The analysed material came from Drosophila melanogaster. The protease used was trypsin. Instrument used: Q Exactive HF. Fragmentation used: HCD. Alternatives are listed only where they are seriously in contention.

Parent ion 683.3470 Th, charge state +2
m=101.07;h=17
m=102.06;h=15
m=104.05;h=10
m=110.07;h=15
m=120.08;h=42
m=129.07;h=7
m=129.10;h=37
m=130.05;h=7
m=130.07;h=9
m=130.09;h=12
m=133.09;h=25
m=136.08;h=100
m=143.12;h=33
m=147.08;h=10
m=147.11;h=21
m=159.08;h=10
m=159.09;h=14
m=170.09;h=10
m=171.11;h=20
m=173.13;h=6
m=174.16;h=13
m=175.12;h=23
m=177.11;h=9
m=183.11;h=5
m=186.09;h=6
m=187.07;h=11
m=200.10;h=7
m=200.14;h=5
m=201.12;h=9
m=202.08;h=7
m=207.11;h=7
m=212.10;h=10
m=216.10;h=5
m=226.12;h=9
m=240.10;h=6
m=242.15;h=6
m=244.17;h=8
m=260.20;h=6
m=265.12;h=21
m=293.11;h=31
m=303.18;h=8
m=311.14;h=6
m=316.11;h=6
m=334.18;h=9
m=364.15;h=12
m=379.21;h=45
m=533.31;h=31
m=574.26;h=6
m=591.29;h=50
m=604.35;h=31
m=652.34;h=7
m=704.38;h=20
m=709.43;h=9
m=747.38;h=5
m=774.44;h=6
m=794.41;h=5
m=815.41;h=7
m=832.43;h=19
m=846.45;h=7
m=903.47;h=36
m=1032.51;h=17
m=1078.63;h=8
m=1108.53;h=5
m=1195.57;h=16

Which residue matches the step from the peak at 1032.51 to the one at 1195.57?
They sit 163.06 apart, and that matches tyrosine (Y) (residue mass 163.06).

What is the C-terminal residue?
R = arginine.

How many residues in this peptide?
Residue count: 12.

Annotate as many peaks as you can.
101.07: imm. Q, 102.06: imm. E, 120.08: imm. F, 136.08: imm. Y, 143.12: a2+, 171.11: b2+, 175.12: y1+, 200.10: int AQ, 242.15: int QL, 265.12: int YE-CO, 293.11: int YE, 334.18: b3+, 364.15: int YEA, 379.21: y3+, 574.26: y5-NH3+, 591.29: y5+, 704.38: y6+, 815.41: y7-NH3+, 832.43: y7+, 903.47: y8+, 1032.51: y9+, 1195.57: y10+

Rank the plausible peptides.
AVYEAQLPDGFR (almost certain)

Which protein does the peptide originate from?
RE02759p (CG8243, Q8SWV3), residues 96 to 107 (other genes whose proteins hold it: 1).

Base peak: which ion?
m/z 136.08 is labelled imm. Y, which refers to the immonium ion of tyrosine.

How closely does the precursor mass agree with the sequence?
Since the calculated m/z is 683.3435, the error works out to +5.1 ppm.